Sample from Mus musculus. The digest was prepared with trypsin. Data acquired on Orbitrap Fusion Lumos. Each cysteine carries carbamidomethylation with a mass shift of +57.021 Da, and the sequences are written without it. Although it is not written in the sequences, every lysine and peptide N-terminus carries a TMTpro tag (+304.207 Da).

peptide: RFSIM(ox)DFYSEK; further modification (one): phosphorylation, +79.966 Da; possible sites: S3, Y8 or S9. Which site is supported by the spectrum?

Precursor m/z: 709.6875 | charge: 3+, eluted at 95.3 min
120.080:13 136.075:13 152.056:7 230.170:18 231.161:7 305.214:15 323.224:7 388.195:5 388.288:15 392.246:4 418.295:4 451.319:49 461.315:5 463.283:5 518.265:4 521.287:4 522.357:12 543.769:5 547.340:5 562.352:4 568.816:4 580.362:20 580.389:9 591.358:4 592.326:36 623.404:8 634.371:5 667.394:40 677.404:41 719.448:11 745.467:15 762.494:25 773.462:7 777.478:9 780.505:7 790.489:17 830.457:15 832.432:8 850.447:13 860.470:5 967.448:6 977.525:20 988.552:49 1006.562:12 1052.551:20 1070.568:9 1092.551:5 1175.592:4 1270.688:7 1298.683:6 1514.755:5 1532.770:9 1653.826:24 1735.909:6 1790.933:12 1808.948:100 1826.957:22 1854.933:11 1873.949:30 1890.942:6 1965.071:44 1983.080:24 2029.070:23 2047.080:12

For b3²⁺ at 388.195, y4 at 830.457 and y5 at 977.525, S3 gives a match and placement on Y8 gives none. Looking at y3 at 667.394, y4 at 830.457 and y5 at 977.525, the match is with S3, not with S9. With the modification at S3, the peptide reads RFS(ph)IM(ox)DFYSEK.

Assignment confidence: almost certain
Fragment matches: immonium F = 120.08; immonium Y = 136.08; b1²⁺ = 231.16; tag ion = 305.21; b3²⁺ = 388.20; y1 = 451.32; b1 = 461.32; y2-H2O = 562.35; y2 = 580.36; a2 = 580.39; b2-NH3 = 591.36; y3 = 667.39; b3-H3PO4 = 677.40; b4-H3PO4 = 790.49; y4 = 830.46; y5 = 977.53; b6-H3PO4 = 1052.55; y6 = 1092.55; y7-CH4SO = 1175.59